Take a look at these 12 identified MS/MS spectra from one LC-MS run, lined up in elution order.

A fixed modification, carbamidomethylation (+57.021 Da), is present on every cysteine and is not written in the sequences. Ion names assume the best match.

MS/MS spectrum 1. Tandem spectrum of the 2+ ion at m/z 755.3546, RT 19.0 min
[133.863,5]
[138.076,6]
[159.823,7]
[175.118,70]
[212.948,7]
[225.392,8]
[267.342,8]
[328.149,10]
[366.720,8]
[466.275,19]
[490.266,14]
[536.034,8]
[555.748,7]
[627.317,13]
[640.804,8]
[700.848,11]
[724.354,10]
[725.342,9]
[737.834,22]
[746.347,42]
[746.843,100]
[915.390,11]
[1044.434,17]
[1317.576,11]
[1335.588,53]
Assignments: 175.118: y1 | 466.275: y3 | 724.354: y5 | 490.266: y7++ | 915.390: b8 | 1044.434: b9 | 1335.588: b11 | 1317.576: b11-H2O | 746.347: precursor-H2O++ | 746.843: precursor-NH3++
ID: CPGSEVREEYKR (probable)
Modifications: only the fixed ones
Error: -6.3 ppm
Share of listed intensity explained: 72%
Order taken from the database: C1-E5, V6-R7, Y10-K11

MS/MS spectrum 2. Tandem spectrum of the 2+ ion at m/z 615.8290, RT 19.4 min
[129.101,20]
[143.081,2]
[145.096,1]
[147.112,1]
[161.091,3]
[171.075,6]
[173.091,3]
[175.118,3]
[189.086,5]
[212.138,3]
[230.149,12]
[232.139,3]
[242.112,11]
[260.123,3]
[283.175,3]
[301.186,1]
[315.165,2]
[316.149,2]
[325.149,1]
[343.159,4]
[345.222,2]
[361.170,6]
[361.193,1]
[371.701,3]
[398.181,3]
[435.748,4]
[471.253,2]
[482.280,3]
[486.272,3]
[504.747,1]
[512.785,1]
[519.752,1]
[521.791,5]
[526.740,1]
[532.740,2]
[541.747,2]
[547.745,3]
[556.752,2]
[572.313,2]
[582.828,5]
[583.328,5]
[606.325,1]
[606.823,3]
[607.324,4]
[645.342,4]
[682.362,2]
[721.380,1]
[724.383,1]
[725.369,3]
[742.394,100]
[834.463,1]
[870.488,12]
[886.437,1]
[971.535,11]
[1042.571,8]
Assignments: 175.118: y1 | 232.139: y2 | 345.222: y3 | 482.280: y4 | 645.342: y5 | 742.394: y6 | 371.701: y6++ | 870.488: y7 | 435.748: y7++ | 971.535: y8 | 486.272: y8++ | 1042.571: y9 | 521.791: y9++ | 572.313: y10++ | 189.086: b2 | 260.123: b3 | 361.170: b4 | 886.437: b8 | 725.369: y6-NH3 | 512.785: y9-H2O++ | 171.075: b2-H2O | 242.112: b3-H2O | 343.159: b4-H2O | 471.253: b5-H2O | 161.091: a2 | 606.823: precursor-H2O++ | 145.096: TA-CO internal | 173.091: TA internal | 212.138: TK-H2O internal | 230.149: TK internal | 283.175: ATK-H2O internal | 301.186: ATK internal | 398.181: PYH internal | 607.324: precursor-H2O++ M+1
ID: STATKPYHIGR (secure)
Modifications: none
Error: -6.7 ppm
Share of listed intensity explained: 81%
Order taken from the database: none

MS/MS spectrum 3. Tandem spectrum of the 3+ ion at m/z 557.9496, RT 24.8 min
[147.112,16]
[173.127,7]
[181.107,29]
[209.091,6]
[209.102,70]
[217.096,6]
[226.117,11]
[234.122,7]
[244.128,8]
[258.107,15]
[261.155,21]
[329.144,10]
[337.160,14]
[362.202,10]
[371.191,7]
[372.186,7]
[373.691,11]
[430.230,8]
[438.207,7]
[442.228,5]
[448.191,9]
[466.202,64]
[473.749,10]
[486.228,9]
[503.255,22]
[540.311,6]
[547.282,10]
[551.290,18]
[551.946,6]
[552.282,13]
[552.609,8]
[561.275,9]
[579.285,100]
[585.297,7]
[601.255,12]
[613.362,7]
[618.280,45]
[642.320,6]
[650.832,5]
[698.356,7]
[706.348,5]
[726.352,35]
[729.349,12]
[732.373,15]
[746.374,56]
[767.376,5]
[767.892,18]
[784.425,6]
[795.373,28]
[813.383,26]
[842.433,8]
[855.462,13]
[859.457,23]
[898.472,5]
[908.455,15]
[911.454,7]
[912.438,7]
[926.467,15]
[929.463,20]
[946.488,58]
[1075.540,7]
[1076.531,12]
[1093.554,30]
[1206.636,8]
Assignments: 147.112: y1 | 261.155: y2 | 503.255: y4 | 618.280: y5 | 746.374: y6 | 373.691: y6++ | 859.457: y7 | 430.230: y7++ | 946.488: y8 | 473.749: y8++ | 1093.554: y9 | 547.282: y9++ | 1206.636: y10 | 732.373: y13++ | 767.892: y14++ | 209.102: b2 | 337.160: b4 | 466.202: b5 | 579.285: b6 | 726.352: b7 | 813.383: b8 | 926.467: b9 | 585.297: b11++ | 642.320: b12++ | 706.348: b13++ | 244.128: y2-NH3 | 372.186: y3-NH3 | 486.228: y4-NH3 | 601.255: y5-NH3 | 729.349: y6-NH3 | 842.433: y7-NH3 | 929.463: y8-NH3 | 1075.540: y9-H2O | 1076.531: y9-NH3 | 448.191: b5-H2O | 561.275: b6-H2O | 795.373: b8-H2O | 908.455: b9-H2O | 181.107: a2 | 438.207: a5 | 551.290: a6 | 698.356: a7 | 898.472: a9 | 551.946: precursor-H2O+++ | 258.107: GAE internal | 329.144: AGAE internal | 371.191: GAEL internal | 552.282: precursor-H2O+++ M+1
ID: HAGAELFSLKDNQNK (secure)
Modifications: none
Error: -6.4 ppm
Share of listed intensity explained: 89%
Order taken from the database: G3-A4

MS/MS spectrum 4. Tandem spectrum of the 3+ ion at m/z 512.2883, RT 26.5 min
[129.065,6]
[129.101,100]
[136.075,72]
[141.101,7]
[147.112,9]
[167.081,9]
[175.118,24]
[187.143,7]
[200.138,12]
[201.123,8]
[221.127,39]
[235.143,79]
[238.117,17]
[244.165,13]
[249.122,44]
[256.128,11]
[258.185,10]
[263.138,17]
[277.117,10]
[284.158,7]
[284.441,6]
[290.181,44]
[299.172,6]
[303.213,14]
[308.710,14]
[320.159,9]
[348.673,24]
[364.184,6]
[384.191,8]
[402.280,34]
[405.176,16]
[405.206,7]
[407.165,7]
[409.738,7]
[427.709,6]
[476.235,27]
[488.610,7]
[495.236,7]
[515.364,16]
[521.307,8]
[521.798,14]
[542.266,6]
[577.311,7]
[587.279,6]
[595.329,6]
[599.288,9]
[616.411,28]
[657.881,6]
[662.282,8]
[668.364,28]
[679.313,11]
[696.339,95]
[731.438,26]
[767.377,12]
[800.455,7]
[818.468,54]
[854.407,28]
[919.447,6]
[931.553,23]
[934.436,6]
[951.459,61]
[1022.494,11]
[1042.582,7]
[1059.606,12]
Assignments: 175.118: y1 | 303.213: y2 | 402.280: y3 | 515.364: y4 | 258.185: y4++ | 616.411: y5 | 308.710: y5++ | 731.438: y6 | 818.468: y7 | 409.738: y7++ | 931.553: y8 | 1059.606: y9 | 668.364: y11++ | 488.610: y12+++ | 200.138: b2 | 919.447: b8 | 800.455: y7-H2O | 1042.582: y9-NH3 | 521.307: y9-H2O++ | 521.798: y9-NH3++ | 587.279: b5-NH3 | 405.176: FEQ internal
ID: AKFEQLSDTLVKR (secure)
Modifications: none
Error: -5.5 ppm
Share of listed intensity explained: 30%
Order taken from the database: F3-E4

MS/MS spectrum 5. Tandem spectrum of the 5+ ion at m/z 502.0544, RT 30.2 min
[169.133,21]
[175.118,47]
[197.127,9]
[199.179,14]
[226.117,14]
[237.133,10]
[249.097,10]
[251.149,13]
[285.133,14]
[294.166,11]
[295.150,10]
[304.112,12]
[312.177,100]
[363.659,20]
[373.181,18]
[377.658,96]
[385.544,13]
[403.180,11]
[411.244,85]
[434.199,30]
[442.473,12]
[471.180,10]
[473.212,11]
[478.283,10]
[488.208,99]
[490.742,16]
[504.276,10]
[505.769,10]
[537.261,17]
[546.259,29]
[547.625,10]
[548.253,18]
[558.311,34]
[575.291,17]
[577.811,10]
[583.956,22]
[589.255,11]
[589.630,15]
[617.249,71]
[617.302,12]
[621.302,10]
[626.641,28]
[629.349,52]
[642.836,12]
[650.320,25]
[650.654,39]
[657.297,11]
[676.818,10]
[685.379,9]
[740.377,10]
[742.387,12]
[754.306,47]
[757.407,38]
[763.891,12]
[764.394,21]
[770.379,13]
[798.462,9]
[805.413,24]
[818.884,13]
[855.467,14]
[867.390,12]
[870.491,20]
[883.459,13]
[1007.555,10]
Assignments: 175.118: y1 | 312.177: y2 | 411.244: y3 | 558.311: y4 | 629.349: y5 | 757.407: y6 | 870.491: y7 | 1007.555: y8 | 504.276: y8++ | 577.811: y9++ | 385.544: y9+++ | 763.891: y12++ | 373.181: b3 | 488.208: b4 | 617.249: b5 | 754.306: b6 | 377.658: b6++ | 867.390: b7 | 434.199: b7++ | 490.742: b8++ | 548.253: b9++ | 676.818: b11++ | 818.884: b13++ | 546.259: b13+++ | 583.956: b14+++ | 626.641: b15+++ | 650.320: b16+++ | 294.166: y2-H2O | 295.150: y2-NH3 | 740.377: y6-NH3 | 471.180: b4-NH3 | 589.255: a5 | 237.133: VH internal | 251.149: HL internal | 285.133: FH internal | 650.654: b16+++ M+1 | 764.394: y12++ M+1
ID: RTDDEHLLDKEFHLQAFVHR (secure)
Modifications: none
Error: -6.2 ppm
Share of listed intensity explained: 76%
Order taken from the database: R1-D3, K10-E11

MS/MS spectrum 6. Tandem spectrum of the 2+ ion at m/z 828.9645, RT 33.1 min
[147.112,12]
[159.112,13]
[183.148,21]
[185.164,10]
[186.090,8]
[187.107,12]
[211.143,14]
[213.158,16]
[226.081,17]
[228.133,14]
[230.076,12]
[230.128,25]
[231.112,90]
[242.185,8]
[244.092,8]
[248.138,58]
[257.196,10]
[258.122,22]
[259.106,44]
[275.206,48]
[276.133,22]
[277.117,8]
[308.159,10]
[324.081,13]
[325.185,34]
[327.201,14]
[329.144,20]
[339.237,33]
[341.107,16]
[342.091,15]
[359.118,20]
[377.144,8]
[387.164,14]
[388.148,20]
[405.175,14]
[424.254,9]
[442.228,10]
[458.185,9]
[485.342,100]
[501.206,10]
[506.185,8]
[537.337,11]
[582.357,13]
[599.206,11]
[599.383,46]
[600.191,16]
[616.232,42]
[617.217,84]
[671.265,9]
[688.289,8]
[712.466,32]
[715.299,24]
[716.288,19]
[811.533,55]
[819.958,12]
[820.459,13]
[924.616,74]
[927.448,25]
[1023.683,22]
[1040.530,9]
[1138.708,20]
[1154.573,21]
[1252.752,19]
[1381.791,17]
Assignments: 147.112: y1 | 275.206: y2 | 485.342: y4 | 599.383: y5 | 712.466: y6 | 811.533: y7 | 924.616: y8 | 1023.683: y9 | 1138.708: y10 | 1252.752: y11 | 1381.791: y12 | 276.133: b2 | 405.175: b3 | 257.196: y2-H2O | 582.357: y5-NH3 | 258.122: b2-H2O | 259.106: b2-NH3 | 387.164: b3-H2O | 388.148: b3-NH3 | 501.206: b4-H2O | 616.232: b5-H2O | 617.217: b5-NH3 | 715.299: b6-H2O | 716.288: b6-NH3 | 927.448: b8-H2O | 1040.530: b9-H2O | 1154.573: b10-H2O | 248.138: a2 | 819.958: precursor-H2O++ | 183.148: PI-CO internal | 185.164: VI-CO internal | 211.143: PI internal | 213.158: VI internal | 226.081: EN-H2O internal | 228.133: IN internal | 230.076: ND internal | 242.185: IK internal | 244.092: EN internal | 277.117: FE internal | 325.185: INP internal | 327.201: VIN internal | 329.144: NDV internal | 339.237: PIK internal | 341.107: END-H2O internal | 359.118: END internal | 424.254: VINP internal | 442.228: NDVI internal | 458.185: ENDV internal | 506.185: FEND internal | 820.459: precursor-H2O++ M+1
ID: QFENDVIVINPIKK (secure)
Modifications: none
Error: -6.2 ppm
Share of listed intensity explained: 83%
Order taken from the database: Q1-F2, P11-I12

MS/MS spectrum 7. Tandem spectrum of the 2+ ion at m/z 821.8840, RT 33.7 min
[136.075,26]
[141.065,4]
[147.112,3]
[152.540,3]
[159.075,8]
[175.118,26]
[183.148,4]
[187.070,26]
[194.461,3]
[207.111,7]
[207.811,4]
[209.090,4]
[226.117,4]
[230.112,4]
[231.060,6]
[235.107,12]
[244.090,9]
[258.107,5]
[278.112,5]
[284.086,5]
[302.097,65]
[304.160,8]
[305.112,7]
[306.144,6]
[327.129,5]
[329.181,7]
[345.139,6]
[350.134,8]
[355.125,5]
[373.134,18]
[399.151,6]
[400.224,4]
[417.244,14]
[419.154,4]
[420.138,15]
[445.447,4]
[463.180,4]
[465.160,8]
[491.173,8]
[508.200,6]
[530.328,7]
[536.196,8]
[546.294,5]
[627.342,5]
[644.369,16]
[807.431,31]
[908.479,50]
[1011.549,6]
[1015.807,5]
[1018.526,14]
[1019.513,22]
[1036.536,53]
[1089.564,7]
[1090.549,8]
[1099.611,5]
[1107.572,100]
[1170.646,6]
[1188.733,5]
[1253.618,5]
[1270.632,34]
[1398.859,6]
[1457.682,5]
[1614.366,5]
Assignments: 175.118: y1 | 304.160: y2 | 417.244: y3 | 530.328: y4 | 644.369: y5 | 807.431: y6 | 908.479: y7 | 1036.536: y8 | 1107.572: y9 | 1270.632: y10 | 187.070: b2 | 302.097: b3 | 373.134: b4 | 536.196: b5 | 627.342: y5-NH3 | 1018.526: y8-H2O | 1019.513: y8-NH3 | 1089.564: y9-H2O | 1090.549: y9-NH3 | 1253.618: y10-NH3 | 284.086: b3-H2O | 355.125: b4-H2O | 159.075: a2 | 345.139: a4 | 508.200: a5 | 207.111: AY-CO internal | 230.112: QT internal | 231.060: DD internal | 235.107: AY internal | 278.112: YN internal | 306.144: AYA internal | 350.134: DAY internal | 465.160: DDAY internal | 136.075: Imm-Y
ID: ADDAYAQTYNIIER (secure)
Modifications: none
Error: -6.1 ppm
Share of listed intensity explained: 80%
Order taken from the database: A1-D2

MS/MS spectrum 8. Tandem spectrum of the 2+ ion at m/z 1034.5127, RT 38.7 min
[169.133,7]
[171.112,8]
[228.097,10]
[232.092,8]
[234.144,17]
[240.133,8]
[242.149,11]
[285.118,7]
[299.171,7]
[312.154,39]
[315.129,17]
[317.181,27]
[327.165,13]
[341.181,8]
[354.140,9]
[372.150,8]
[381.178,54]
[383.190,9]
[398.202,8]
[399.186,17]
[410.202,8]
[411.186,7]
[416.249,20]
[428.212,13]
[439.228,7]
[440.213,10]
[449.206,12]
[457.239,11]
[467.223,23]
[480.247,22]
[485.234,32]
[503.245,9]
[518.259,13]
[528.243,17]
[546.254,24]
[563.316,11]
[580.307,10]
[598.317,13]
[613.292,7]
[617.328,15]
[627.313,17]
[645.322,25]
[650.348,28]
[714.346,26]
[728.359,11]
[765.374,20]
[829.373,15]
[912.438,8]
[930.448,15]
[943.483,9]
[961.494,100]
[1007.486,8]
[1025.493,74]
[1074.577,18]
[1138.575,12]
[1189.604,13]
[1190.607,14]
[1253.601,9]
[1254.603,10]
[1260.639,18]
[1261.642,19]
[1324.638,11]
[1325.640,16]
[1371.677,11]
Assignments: 234.144: y2 | 381.178: y3 | 480.247: y4 | 627.313: y5 | 714.346: y6 | 829.373: y7 | 1025.493: y9 | 1138.575: y10 | 1253.601: y11 | 1324.638: y12 | 171.112: b2 | 503.245: b6 | 930.448: b10 | 317.181: y3-CH4SO | 416.249: y4-CH4SO | 563.316: y5-CH4SO | 650.348: y6-CH4SO | 765.374: y7-CH4SO | 961.494: y9-CH4SO | 1007.486: y9-H2O | 1074.577: y10-CH4SO | 1189.604: y11-CH4SO | 1260.639: y12-CH4SO | 341.181: b4-H2O | 398.202: b5-H2O | 485.234: b6-H2O | 598.317: b7-H2O | 912.438: b10-H2O | 232.092: SGS internal | 312.154: PVD internal | 315.129: QAD internal | 399.186: PVDS internal | 428.212: LQAD internal | 546.254: PVDSF internal | 645.322: PVDSFV internal | 1190.607: y11-CH4SO M+1 | 1254.603: y11 M+1 | 1261.642: y12-CH4SO M+1 | 1325.640: y12 M+1
ID: IGTSGSLQADIPVDSFVM(ox)SK (secure)
Modifications: oxidation on M18
Error: -4.1 ppm
Share of listed intensity explained: 76%
Order taken from the database: I1-G2, T3-S6, L7-Q8, P12-V13, S19-K20

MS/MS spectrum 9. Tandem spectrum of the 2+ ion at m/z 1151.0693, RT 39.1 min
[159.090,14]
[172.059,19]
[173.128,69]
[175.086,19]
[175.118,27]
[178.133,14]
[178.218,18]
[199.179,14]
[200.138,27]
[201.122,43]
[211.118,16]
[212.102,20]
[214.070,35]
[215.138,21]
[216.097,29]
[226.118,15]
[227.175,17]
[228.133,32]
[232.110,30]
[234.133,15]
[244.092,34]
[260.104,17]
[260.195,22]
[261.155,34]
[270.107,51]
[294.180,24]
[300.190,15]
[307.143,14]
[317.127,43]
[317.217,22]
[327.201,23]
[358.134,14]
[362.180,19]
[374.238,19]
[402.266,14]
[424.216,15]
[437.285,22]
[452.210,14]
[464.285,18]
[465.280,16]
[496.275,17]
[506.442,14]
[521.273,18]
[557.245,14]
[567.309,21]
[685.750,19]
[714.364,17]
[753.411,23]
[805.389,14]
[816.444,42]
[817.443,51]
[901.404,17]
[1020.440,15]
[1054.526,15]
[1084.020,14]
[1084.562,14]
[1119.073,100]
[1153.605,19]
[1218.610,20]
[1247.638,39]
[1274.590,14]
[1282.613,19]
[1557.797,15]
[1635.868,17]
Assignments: 294.180: y2 | 496.275: y4 | 567.309: y5 | 753.411: y7 | 1153.605: y11 | 1119.073: precursor-CH4SO++
ID: KM(ox)NNVAM(ox)DIVVDSVSVATTFK (probable)
Modifications: oxidation on M2 and oxidation on M7
Error: -6.6 ppm
Share of listed intensity explained: 13%
Order taken from the database: K1-V10, V11-V14, S15-V16, F20-K21

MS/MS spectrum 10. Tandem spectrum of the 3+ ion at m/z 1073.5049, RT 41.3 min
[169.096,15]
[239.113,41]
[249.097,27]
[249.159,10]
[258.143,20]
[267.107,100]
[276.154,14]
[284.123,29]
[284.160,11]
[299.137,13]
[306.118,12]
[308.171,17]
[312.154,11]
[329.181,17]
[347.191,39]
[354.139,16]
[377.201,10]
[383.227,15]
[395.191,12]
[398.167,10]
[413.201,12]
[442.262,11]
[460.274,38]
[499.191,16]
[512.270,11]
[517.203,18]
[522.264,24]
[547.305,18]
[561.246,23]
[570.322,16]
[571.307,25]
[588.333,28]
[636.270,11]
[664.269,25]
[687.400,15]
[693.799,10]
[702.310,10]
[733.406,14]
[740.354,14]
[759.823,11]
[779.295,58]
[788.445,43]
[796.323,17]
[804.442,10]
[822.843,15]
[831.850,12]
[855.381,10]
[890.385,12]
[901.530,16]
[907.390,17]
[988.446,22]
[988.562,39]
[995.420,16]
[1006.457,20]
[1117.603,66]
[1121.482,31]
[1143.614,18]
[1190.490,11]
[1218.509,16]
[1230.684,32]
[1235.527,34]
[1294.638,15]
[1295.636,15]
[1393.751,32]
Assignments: 276.154: y2 | 347.191: y3 | 460.274: y4 | 588.333: y5 | 687.400: y6 | 788.445: y7 | 901.530: y8 | 988.562: y9 | 1117.603: y10 | 1230.684: y11 | 1393.751: y12 | 267.107: b2 | 354.139: b3 | 517.203: b4 | 664.269: b5 | 779.295: b6 | 907.390: b7 | 1006.457: b8 | 1121.482: b9 | 561.246: b9++ | 1235.527: b10 | 702.310: b12++ | 759.823: b13++ | 831.850: b15++ | 258.143: y2-H2O | 329.181: y3-H2O | 442.262: y4-H2O | 570.322: y5-H2O | 571.307: y5-NH3 | 249.097: b2-H2O | 499.191: b4-H2O | 988.446: b8-H2O | 1218.509: b10-NH3 | 693.799: b12-NH3++ | 822.843: b15-H2O++ | 239.113: a2 | 636.270: a5 | 169.096: PA internal | 284.123: PAD internal | 398.167: SYF internal
ID: HESYFDKVDNPADGSYYIESLTVQLAEK (secure)
Modifications: none
Error: -5.1 ppm
Share of listed intensity explained: 76%
Order taken from the database: H1-E2, P11-A12, G14-S15, E27-K28

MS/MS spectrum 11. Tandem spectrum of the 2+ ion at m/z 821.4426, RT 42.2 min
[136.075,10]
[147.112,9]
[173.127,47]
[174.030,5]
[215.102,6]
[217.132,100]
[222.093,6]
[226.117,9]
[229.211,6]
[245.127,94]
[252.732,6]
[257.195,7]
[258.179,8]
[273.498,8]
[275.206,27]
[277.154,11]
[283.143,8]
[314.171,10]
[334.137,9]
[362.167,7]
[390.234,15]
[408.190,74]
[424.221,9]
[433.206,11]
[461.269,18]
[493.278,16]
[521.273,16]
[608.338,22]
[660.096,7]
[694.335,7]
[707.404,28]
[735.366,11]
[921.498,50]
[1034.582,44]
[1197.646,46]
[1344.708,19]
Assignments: 147.112: y1 | 275.206: y2 | 390.234: y3 | 461.269: y4 | 608.338: y5 | 707.404: y6 | 921.498: y8 | 1034.582: y9 | 1197.646: y10 | 1344.708: y11 | 257.195: y2-H2O | 258.179: y2-NH3 | 173.127: a2 | 215.102: VD internal | 217.132: PF-CO internal | 245.127: PF internal | 277.154: YI internal | 314.171: VDV internal | 334.137: FAD internal | 362.167: DVF internal | 408.190: PFY internal | 424.221: FYI internal | 433.206: DVFA internal | 521.273: LPFY internal | 735.366: PFYIVD internal | 136.075: Imm-Y
ID: SLPFYIVDVFADKK (secure)
Modifications: none
Error: -6.5 ppm
Share of listed intensity explained: 90%
Order taken from the database: S1-P3, V7-D8

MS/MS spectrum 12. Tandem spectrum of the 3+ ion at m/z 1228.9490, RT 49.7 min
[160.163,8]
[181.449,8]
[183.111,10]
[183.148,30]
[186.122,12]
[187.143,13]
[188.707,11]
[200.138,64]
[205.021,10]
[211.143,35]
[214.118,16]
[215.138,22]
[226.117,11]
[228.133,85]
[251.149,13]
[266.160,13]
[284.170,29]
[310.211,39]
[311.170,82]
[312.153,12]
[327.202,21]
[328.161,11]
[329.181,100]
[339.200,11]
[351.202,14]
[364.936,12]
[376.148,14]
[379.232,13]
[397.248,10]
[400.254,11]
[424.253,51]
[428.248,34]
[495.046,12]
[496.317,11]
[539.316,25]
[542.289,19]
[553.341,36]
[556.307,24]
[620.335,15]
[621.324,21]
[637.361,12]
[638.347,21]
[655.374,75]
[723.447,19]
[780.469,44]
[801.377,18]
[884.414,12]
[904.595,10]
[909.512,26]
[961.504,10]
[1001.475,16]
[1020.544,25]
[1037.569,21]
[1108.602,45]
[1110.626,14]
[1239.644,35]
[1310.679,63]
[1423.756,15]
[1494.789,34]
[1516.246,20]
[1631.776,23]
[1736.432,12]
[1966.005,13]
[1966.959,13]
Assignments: 284.170: y2 | 397.248: y3 | 496.317: y4 | 553.341: y5 | 723.447: y7 | 780.469: y8 | 909.512: y9 | 1037.569: y10 | 1108.602: y11 | 1239.644: y12 | 1310.679: y13 | 1423.756: y14 | 1494.789: y15 | 228.133: b2 | 329.181: b3 | 556.307: b5 | 655.374: b6 | 266.160: y2-H2O | 1020.544: y10-NH3 | 1966.005: y20-CH4SO | 311.170: b3-H2O | 312.153: b3-NH3 | 424.253: b4-H2O | 637.361: b6-H2O | 638.347: b6-NH3 | 200.138: a2 | 183.148: PI-CO internal | 186.122: NV-CO internal | 187.143: IT-CO internal | 211.143: PI internal | 214.118: NV internal | 215.138: IT internal | 251.149: LH internal | 310.211: VPI internal | 327.202: LNV internal | 428.248: TLNV internal | 539.316: PIVSAA internal
ID: NITLNVPIVSAAM(ox)DTVTESAM(ox)AIAMAQEGGIGVLHK (probable)
Modifications: oxidation on M13 and oxidation on M21
Error: -8.7 ppm
Share of listed intensity explained: 77%
Order taken from the database: N1-I2, L4-N5, P7-M21, G30-I31, H35-K36

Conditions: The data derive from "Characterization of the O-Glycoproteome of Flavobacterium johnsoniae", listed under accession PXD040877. The sample comes from Flavobacterium johnsoniae UW101. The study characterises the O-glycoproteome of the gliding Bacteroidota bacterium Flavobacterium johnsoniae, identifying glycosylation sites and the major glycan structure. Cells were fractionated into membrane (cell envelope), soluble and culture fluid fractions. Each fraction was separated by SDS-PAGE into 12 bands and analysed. Conditions of this sample: strain: UW101; material: soluble fraction; extract: SDS-PAGE gel bands, trypsin digest. The digest was prepared with trypsin. The spectra were recorded on Orbitrap Fusion Lumos.